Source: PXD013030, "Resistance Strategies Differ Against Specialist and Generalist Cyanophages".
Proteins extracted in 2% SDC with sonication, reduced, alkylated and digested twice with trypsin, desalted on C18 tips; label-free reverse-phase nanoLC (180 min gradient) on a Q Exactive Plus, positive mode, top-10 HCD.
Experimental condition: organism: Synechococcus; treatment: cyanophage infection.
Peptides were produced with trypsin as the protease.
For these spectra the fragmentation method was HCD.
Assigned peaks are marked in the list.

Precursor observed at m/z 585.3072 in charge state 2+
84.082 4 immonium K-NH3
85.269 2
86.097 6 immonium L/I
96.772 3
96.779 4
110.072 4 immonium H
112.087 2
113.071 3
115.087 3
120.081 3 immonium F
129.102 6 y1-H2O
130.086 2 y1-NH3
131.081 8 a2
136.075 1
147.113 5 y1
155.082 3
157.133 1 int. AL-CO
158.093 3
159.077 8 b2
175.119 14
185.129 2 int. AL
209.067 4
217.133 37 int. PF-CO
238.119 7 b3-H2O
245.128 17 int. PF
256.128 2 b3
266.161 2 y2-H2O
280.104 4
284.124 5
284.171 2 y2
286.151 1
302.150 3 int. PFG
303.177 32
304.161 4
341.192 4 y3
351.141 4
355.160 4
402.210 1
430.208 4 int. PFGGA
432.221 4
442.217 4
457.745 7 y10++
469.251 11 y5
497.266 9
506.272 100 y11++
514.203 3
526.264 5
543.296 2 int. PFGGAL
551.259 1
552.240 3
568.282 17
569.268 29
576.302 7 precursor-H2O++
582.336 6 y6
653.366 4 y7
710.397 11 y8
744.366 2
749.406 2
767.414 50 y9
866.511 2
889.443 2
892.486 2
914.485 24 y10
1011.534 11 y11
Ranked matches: {"GTPFGGALGAGHK": "confident"}
Modified residues: none; Calculated mass: 1168.5989 Da; Bond coverage: 10 of 12